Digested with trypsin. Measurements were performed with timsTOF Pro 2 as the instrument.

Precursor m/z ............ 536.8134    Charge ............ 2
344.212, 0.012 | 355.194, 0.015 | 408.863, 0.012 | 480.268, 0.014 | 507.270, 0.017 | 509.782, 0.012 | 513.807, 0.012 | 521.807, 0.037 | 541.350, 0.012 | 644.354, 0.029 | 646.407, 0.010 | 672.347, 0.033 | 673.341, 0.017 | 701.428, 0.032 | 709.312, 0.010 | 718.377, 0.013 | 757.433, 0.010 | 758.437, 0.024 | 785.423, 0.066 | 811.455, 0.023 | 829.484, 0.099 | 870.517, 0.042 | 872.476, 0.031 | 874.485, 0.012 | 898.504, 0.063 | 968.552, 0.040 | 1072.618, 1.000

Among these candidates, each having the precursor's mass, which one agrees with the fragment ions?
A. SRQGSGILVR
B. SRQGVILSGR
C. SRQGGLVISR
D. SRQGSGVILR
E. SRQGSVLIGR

(D)

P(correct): 0.99
Fragment annotation:
- b7, 672.347
- y7, 701.428
- a8, 757.433
- b8, 785.423
- y8, 829.484
- a9, 870.517
- b9, 898.504
- y9-17, 968.552
- parent, 1072.618